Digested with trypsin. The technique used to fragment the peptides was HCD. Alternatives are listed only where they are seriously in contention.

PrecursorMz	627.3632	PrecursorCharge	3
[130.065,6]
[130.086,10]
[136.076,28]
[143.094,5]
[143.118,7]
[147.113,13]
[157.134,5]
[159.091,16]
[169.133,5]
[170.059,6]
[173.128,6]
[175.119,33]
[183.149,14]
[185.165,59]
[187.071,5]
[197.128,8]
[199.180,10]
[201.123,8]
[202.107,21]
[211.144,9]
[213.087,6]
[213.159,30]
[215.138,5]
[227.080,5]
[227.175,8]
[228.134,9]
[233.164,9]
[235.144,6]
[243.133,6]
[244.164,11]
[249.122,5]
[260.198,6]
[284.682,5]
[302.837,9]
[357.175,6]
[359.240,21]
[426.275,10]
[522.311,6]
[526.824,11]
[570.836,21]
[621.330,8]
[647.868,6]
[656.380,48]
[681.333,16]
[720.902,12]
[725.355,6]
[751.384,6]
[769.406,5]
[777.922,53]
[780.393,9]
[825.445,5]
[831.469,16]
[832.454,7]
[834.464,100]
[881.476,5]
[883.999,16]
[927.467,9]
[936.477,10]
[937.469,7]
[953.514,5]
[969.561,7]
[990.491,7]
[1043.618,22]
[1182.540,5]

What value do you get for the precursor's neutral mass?
The m/z less the proton mass (1.00728), all multiplied by 3, is 1879.068 Da.

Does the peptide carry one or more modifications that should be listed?
The answer is no.

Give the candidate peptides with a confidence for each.
LVINEPNRLPLFDAIR
ID confidence: near certain

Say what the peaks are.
{"175.119": "y1", "359.240": "y3", "621.330": "y5", "831.469": "y7", "656.380": "y11++", "720.902": "y12++", "777.922": "y13++", "834.464": "y14++", "883.999": "y15++", "213.159": "b2", "647.868": "y11-NH3++", "769.406": "y13-NH3++", "185.165": "a2", "183.149": "int(LP-CO)", "187.071": "int(DA)", "211.144": "int(LP)", "228.134": "int(IN)", "357.175": "int(INE)"}

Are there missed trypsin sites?
The peptide has 1, after R8.

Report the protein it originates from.
Harmonin (Ush1c, Q9ES64), residues 48 to 63.

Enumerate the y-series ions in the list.
y1, y3, y5, y7, y11, y12, y13, y14 and y15.

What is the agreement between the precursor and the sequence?
The expected m/z is 627.3633, making the error -0.1 ppm.